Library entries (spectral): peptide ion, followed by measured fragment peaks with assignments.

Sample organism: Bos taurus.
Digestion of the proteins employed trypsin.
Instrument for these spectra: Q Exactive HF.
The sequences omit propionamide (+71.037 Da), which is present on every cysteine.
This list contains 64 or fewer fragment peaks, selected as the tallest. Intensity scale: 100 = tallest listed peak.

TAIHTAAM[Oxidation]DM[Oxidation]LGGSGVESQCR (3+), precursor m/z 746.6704
> 631.360 100
> 1050.465 71 [y10]
> 289.162 57 [b6-H2O 2+]
> 693.292 54 [y5]
> 729.358 51
> 849.389 35 [y7]
> 564.258 34 [y4]
> 175.119 32 [y1]
> 993.436 29 [y9]
> 928.421 28 [b9]
> 464.713 25 [b9 2+]
> 538.230 21 [b10 2+]
> 1075.458 21 [b10]
> 186.585 21
> 229.118 16 [internal-VE]
> 936.410 14 [y8]
> 186.607 13
> 272.133 13
> 565.252 13
> 792.368 13 [y6]
> 212.974 12
> 728.376 12
> 1032.434 11 [b20 2+]
> 173.093 11 [b2]
> 630.355 11
> 349.164 10 [y2]
> 1163.537 10 [y11]
> 506.230 10
> 1052.449 9
> 201.123 9 [internal-VE-CO]
> 224.040 9
> 666.355 8 [b7]
> 402.181 8
> 329.192 7
> 1640.850 7
> 385.159 7
> 158.093 7 [y1-NH3]
> 301.154 7
> 737.885 6
> 1745.430 6
> 186.839 6
> 548.782 6
> 401.177 6
> 211.823 6
> 383.644 6
> 483.225 6
> 523.566 6
> 526.758 6
> 163.537 6
> 242.651 5
> 163.768 5
> 190.385 5
> 185.032 5
> 200.389 5
P(correct): 0.99

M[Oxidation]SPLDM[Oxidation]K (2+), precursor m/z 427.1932
> 86.097 100 [immonium L/I]
> 294.148 88 [y2]
> 207.079 80 [a2]
> 74.061 71
> 235.074 67 [b2]
> 619.306 66 [y5]
> 129.102 65 [y1-H2O]
> 70.066 65 [immonium P]
> 395.190 58 [precursor-CH4SO 2+]
> 310.160 53 [y5 2+]
> 147.112 47 [y1]
> 370.686 44
> 84.081 43 [immonium K-NH3]
> 212.977 43
> 522.256 39 [y4]
> 409.177 34 [y3]
> 249.127 33
> 555.310 33 [y5-CH4SO]
> 72.081 32
> 130.086 29 [y1-NH3]
> 179.954 29
> 223.109 29
> 143.299 27
> 275.166 27
> 131.568 26
> 140.254 25
> 143.080 25
> 181.576 23
> 83.614 22
> 78.346 22
> 80.725 22
P(correct): 0.99

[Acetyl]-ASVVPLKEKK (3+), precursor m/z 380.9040
> 86.097 100 [immonium L/I]
> 185.165 48
> 187.107 40 [internal-SV]
> 547.271 40
> 129.102 36 [y1-H2O]
> 742.483 30 [y6]
> 147.112 27 [y1]
> 114.055 27 [b1]
> 86.060 25 [a1]
> 84.081 24 [immonium K-NH3]
> 371.744 23 [y6 2+]
> 159.113 21 [internal-SV-CO]
> 319.163 20
> 421.279 18 [y7 2+]
> 130.086 17 [y1-NH3]
> 204.134 14
> 213.159 13
> 212.955 11
> 374.901 11 [precursor-H2O 3+]
> 136.075 10
> 110.072 9
> 434.191 9
> 646.340 9
> 120.081 9
> 212.978 9
> 468.283 8 [internal-PLKE]
> 171.148 8
> 227.102 8
> 303.557 8
> 472.273 8
> 519.326 8
> 152.070 8
> 115.086 7
> 159.091 7
> 275.208 7 [y2]
> 532.342 7 [y4]
> 567.466 6
> 514.327 6 [y9 2+]
> 639.413 6
> 209.078 6
> 102.055 6 [immonium E]
> 205.657 6
P(correct): 0.99